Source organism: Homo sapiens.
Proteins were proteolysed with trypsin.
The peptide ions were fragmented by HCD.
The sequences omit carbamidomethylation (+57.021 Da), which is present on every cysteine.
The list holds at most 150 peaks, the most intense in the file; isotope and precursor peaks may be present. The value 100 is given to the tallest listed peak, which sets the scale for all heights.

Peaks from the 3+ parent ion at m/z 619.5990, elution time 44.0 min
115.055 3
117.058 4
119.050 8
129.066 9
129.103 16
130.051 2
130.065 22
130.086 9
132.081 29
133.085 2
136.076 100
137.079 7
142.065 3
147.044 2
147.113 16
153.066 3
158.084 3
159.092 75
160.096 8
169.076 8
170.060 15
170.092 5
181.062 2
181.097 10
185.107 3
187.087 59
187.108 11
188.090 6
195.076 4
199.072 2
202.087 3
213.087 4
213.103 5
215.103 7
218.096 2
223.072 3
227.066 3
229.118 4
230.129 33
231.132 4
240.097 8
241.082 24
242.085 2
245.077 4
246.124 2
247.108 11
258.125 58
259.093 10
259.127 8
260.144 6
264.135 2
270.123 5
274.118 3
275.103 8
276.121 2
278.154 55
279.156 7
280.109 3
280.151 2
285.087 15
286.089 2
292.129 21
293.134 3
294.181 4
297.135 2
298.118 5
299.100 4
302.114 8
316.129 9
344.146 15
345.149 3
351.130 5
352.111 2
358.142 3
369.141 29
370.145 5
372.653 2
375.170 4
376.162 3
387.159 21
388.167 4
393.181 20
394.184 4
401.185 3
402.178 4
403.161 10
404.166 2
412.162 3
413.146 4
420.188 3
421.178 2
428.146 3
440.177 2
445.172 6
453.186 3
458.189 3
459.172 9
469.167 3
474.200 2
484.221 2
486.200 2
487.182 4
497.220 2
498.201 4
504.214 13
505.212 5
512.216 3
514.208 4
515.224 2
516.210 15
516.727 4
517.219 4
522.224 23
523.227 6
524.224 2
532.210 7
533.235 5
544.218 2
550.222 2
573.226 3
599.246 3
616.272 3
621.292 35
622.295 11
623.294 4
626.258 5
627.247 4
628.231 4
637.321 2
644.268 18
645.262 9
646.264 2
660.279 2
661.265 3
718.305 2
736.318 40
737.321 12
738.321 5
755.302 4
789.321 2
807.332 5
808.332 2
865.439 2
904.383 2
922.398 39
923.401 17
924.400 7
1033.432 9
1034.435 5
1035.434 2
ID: AWEEQYQWDVEDMK, probability 99%
Elemental formula: C83H113N19O28S; Calculated monoisotopic mass: 1855.7723 Da; Precursor mass error: +1.5 ppm; Share of listed intensity explained: 65%; Protein match: Zinc finger and SCAN domain-containing protein 20 (ZSCAN20, P17040); Position in protein: 307-320; Measured neutral mass: 1855.775 Da
Fragment annotation:
147.113	y1 +K
278.154	y2 +M
393.181	y3 +D
522.224	y4 +E
621.292	y5 +V
736.318	y6 +D
922.398	y7 +W
258.125	b2 +AW
516.210	b4 +EE
644.268	b5 +Q
807.332	b6 +Y
129.103	y1-H2O
130.086	y1-NH3
260.144	y2-H2O
375.170	y3-H2O
504.214	y4-H2O
718.305	y6-H2O
904.383	y7-H2O
453.186	y7-NH3^2
1033.432	y8-NH3
516.727	y8-H2O^2
498.201	b4-H2O
626.258	b5-H2O
627.247	b5-NH3
789.321	b6-H2O
230.129	a2
616.272	a5
187.108	DV-CO internal
215.103	DV internal
227.066	ED-H2O internal
229.118	VE internal
241.082	EE-H2O internal
245.077	ED internal
259.093	EE internal
264.135	QY-CO internal
274.118	WD-CO internal
292.129	QY internal
298.118	WE-H2O internal
302.114	WD internal
316.129	WE internal
344.146	DVE internal
401.185	WDV internal
420.188	QYQ internal
445.172	WEE internal
459.172	DVED internal
136.076	imm(Y)
159.092	imm(W)
137.079	imm(Y) M+1
160.096	imm(W) M+1
231.132	a2 M+1
242.085	EE-H2O internal M+1
259.127	b2 M+1
279.156	y2 M+1
293.134	QY internal M+1
345.149	DVE internal M+1
394.184	y3 M+1
523.227	y4 M+1
622.295	y5 M+1
623.294	y5 M+2
737.321	y6 M+1
738.321	y6 M+2
808.332	b6 M+1
923.401	y7 M+1
924.400	y7 M+2
1034.435	y8-NH3 M+1
1035.434	y8-NH3 M+2